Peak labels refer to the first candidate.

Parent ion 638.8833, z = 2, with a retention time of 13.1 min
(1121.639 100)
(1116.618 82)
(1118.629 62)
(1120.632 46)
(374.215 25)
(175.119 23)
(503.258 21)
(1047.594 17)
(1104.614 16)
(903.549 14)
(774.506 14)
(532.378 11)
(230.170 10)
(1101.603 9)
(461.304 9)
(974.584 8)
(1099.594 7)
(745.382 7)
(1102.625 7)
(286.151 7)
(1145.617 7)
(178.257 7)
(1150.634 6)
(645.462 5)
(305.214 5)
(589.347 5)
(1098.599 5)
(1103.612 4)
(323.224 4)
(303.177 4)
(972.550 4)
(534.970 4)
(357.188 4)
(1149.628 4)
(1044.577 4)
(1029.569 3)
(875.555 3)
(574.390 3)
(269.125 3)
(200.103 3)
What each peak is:
175.119  y(1) +R
303.177  y(2) +Q
374.215  y(3) +A
503.258  y(4) +E
745.382  y(6) +LE
589.347  y(7)^2+ +K(tmtpro)
532.378  b(2) +VK(tmtpro)
645.462  b(3) +L
774.506  b(4) +E
903.549  b(5) +E
974.584  b(6) +A
286.151  y(2)-NH3
357.188  y(3)-NH3
875.555  a(5)
305.214  tag ion
Putative peptide: VK(tmtpro)LEEAQR
Estimated confidence: 99%
Modifications: a TMTpro tag on K2; Elemental formula: C49[13C]7H98N14[15N]2O17; Mass error: +3.8 ppm; Explained intensity: 27%; Backbone bonds with an ion: 7 of 7; Precursor neutral mass: 1275.752 Da; Stretches of unproven order: none

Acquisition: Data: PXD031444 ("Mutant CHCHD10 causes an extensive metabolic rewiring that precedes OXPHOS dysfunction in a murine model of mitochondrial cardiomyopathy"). Sampled organism(s): Mus musculus. The sample: material: heart. Cleavage enzyme: trypsin. The instrument was Orbitrap Fusion Lumos, and the fragmentation method was HCD.